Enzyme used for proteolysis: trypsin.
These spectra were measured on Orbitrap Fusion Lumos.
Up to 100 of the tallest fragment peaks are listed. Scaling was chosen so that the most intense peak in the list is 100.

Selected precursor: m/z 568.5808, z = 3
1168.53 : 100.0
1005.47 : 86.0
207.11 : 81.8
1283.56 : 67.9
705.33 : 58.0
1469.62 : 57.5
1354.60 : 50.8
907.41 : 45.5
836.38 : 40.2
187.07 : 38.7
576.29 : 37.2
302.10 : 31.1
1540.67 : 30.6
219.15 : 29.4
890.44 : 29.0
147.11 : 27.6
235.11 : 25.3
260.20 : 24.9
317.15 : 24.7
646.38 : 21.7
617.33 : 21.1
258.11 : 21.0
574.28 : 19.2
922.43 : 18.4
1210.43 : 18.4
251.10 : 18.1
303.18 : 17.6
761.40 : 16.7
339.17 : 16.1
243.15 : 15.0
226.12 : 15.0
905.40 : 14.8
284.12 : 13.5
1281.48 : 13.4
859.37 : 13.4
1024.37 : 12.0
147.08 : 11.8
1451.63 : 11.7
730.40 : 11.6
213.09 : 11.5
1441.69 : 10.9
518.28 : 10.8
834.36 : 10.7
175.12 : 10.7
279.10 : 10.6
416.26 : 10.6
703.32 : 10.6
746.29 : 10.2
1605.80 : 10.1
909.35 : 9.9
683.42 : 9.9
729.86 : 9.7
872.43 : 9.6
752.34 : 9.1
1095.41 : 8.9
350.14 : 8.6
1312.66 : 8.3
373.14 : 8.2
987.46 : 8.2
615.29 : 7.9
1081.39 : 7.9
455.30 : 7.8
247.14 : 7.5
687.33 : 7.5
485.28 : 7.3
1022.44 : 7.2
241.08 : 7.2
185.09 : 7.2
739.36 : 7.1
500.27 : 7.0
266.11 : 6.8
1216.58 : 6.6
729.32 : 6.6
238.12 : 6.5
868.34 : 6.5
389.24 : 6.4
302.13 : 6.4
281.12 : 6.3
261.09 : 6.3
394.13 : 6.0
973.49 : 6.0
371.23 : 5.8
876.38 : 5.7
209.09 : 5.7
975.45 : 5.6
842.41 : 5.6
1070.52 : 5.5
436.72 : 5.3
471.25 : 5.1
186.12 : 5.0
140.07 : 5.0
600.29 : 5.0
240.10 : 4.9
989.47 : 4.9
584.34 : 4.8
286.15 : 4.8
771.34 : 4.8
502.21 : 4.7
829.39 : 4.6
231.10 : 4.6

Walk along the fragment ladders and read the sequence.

The precursor ion at m/z 568.5808 carries charge 3+, so its neutral mass is 1702.721 Da.

Beginning at water plus a proton (19.018), read the y ions from the C-terminus:
y1 147.11: +128.09 = K
y2 260.20: +113.09 = L/I
y3 389.24: +129.04 = E
y4 518.28: +129.04 = E
y5 646.38: +128.10 = K
y6 761.40: +115.02 = D
y7 890.44: +129.04 = E
y8 1005.47: +115.03 = D
y9 1168.53: +163.06 = Y
y10 1283.56: +115.03 = D
y11 1354.60: +71.04 = A
y12 1469.62: +115.02 = D
y13 1540.67: +71.05 = A
End of the y ladder to MH+: 163.06 = Y

b fragments, read from the N-terminus, starting with one proton (1.007):
b2 235.11: +234.10 = a mass that would fit A + Y, or F + S, or H + P
b3 350.14: +115.03 = D

The matched peptide is YADADYDEDKEEIK, calculated mass 1702.721 Da. These steps cannot tell L from I.

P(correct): 99%
Fragment matches: y1 147.11, internal-AD 187.07, a2 207.11, b2 235.11, internal-DY-CO 251.10, internal-ADA 258.11, y2 260.20, internal-DY 279.10, internal-DAD 302.10, b3 350.14, y3-H2O 371.23, internal-ADAD 373.14, y3 389.24, internal-DYD 394.13, y7-H2O 2+ 436.72, y4-H2O 500.27, internal-EDKE 502.21, y4 518.28, y5 646.38, y6 761.40, y7-H2O 872.43, y7 890.44, y8-H2O 987.46, y8 1005.47, y9 1168.53, y10 1283.56, y11 1354.60, y12-H2O 1451.63, y12 1469.62, y13 1540.67
Probably mixed in: ETAMEC[+57.0215]IQR/2 at m/z 569.25, with y1 175.12, b2 231.10, b3 302.13, y2 303.18, y3 416.26, y4 576.29, y5 705.33, y6 836.38, y7 907.41